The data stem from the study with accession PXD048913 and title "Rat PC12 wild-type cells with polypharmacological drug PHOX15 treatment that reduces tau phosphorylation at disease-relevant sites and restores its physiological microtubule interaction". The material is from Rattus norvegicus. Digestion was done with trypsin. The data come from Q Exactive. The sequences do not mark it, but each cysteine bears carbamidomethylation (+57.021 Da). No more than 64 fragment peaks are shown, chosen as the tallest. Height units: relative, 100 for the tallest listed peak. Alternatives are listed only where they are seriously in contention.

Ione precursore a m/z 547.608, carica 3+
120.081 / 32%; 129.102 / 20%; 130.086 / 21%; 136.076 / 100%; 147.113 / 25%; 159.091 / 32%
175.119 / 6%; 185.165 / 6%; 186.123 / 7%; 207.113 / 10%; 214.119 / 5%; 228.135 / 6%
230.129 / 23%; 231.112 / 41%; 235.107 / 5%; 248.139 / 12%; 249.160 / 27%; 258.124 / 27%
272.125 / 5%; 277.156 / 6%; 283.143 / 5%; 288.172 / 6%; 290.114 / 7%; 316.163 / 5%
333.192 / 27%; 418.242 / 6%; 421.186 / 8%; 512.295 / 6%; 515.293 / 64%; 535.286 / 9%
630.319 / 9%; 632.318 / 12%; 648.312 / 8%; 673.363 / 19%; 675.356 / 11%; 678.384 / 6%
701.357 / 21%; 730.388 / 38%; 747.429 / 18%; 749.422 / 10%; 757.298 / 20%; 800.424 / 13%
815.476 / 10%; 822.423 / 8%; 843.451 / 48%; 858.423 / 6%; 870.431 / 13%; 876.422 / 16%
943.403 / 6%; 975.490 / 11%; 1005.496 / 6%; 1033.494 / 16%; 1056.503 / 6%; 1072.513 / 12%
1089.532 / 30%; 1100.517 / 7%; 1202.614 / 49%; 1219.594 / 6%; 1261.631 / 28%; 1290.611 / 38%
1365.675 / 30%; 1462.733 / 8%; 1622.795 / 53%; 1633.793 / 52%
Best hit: QFYINVEREEWK (prob. 99%)
Mods: none
Monoisotopic mass: 1639.7995 Da
Explained intensity: 46%
Bond coverage: 7 of 11
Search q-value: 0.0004
Ions assigned: 147.113 y1 +K | 333.192 y2 +W | 876.422 y6 | 975.490 y7 +V | 1089.532 y8 +N | 1202.614 y9 +I | 1365.675 y10 +Y | 129.102 y1-H2O | 130.086 y1-NH3 | 316.163 y2-NH3 | 1072.513 y8-NH3 | 258.124 b2-H2O | 421.186 b3-H2O | 648.312 b5-H2O | 1290.611 b10-H2O | 248.139 a2 | 186.123 int(NV-CO) | 214.119 int(NV) | 228.135 int(IN) | 249.160 int(YI-CO) | 277.156 int(YI) | 120.081 imm F | 136.076 imm Y | 159.091 imm W